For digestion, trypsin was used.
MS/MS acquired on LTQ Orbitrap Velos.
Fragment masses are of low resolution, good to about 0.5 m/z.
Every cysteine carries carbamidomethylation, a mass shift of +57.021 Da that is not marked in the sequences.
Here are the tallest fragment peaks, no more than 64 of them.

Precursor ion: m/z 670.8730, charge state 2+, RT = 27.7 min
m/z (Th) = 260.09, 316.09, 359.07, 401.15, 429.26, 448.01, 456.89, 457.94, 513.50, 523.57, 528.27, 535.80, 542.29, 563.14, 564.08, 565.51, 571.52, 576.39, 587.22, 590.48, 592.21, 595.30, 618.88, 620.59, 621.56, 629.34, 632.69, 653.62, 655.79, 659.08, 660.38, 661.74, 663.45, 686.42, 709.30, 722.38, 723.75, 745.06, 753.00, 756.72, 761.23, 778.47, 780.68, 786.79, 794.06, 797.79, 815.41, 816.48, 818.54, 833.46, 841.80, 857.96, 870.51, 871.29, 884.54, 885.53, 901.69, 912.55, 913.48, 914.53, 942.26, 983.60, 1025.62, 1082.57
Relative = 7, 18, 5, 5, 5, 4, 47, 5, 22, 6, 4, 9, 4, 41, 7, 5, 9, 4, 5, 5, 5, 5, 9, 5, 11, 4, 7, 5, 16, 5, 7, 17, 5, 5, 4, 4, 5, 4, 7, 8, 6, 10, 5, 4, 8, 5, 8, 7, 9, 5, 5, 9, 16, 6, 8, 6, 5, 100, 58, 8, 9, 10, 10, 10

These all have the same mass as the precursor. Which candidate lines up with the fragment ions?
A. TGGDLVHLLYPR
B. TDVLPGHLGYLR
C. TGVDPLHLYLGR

B: TDVLPGHLGYLR. Matched fragment ions of the b and y series: 4 for A, 11 for B and 6 for C.

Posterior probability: 99%
Assigned peaks: 316.09 b3; 429.26 b4; 456.89 y8++; 513.50 y9++; 563.14 y10++; 621.56 y5; 661.74 prec-H2O++; 815.41 y7; 833.46 b8; 912.55 y8; 913.48 y8 iso1; 1025.62 y9